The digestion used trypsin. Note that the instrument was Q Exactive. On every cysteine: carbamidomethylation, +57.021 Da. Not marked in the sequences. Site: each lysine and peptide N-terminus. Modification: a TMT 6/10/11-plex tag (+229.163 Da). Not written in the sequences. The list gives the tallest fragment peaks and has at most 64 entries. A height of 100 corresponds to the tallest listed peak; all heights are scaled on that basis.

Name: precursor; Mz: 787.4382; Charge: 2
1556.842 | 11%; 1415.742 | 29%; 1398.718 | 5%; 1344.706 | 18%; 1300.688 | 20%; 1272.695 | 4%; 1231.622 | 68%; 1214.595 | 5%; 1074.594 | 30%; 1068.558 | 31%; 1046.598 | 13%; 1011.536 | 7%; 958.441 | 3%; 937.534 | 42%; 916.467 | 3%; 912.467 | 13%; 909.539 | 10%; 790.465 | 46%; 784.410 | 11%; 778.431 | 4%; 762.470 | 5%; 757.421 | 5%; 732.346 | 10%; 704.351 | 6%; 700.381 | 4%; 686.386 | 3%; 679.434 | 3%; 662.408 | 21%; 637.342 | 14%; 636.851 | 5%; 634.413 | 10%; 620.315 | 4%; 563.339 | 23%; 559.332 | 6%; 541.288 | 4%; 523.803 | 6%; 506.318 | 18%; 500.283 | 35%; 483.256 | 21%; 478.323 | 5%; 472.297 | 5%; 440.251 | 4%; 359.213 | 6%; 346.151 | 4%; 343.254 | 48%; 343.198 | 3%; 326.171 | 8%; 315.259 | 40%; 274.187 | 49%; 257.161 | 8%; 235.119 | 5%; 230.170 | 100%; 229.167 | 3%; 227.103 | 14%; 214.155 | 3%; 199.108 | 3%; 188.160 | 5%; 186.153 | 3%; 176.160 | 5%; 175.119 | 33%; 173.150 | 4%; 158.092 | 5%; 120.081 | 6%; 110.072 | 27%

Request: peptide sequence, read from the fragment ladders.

Precursor m/z 787.4382, charge 2+, neutral mass 1572.862 Da.

Take water plus a proton (19.018) as the start and read the y series from the C-terminus:
y1 175.119: +156.101 = R
y2 274.187: +99.068 = V
y4 500.283: +226.096 = maybe E + P; order not shown
y5 637.342: +137.059 = H
y6 784.410: +147.068 = F
y7 912.467: +128.057 = Q
y8 1011.536: +99.069 = V
y9 1068.558: +57.022 = G
y10 1231.622: +163.064 = Y
Between the last y ion and the whole peptide (MH+): 342.25 = L/I with the terminal +229.16

The b-ion series, read from the N-terminus, with a start of 1.007 (one proton):
b1 343.254: +342.247 = L/I with the terminal +229.16
b2 506.318: +163.064 = Y
b3 563.339: +57.021 = G
b4 662.408: +99.069 = V
b5 790.465: +128.057 = Q
b6 937.534: +147.069 = F
b7 1074.594: +137.060 = H
b9 1300.688: +226.094 = maybe E + P; order not shown
Mass difference, last b ion to MH+ minus H2O: 255.17 = maybe R + V; order not shown

Putting the steps together: LYGVQFH[226.094 Da]VR. This is not a full sequence. Mass does not tell L from I, so L stands for either.

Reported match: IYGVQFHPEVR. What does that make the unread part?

226.094: PE, 226.095 by calculation
The whole peptide comes to 1572.862 Da, against 1572.862 measured.

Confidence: firm
Peak identities: imm(H) (110.07) | imm(F) (120.08) | y1-NH3 (158.09) | y1 (175.12) | internal PE-CO (199.11) | internal PE (227.10) | cleaved tag (230.17) | internal HP (235.12) | y2-NH3 (257.16) | y2 (274.19) | a1 (315.26) | internal PEV (326.17) | b1 (343.25) | a2 (478.32) | y4-NH3 (483.26) | y4 (500.28) | b2 (506.32) | b3 (563.34) | y5-NH3 (620.32) | a4 (634.41) | y5 (637.34) | b4 (662.41) | b10²⁺ (700.38) | a5 (762.47) | precursor-H2O²⁺ (778.43) | y6 (784.41) | b5 (790.47) | a6 (909.54) | y7 (912.47) | b6 (937.53) | y8 (1011.54) | a7 (1046.60) | y9 (1068.56) | b7 (1074.59) | y10-NH3 (1214.60) | y10 (1231.62) | a9 (1272.70) | b9 (1300.69)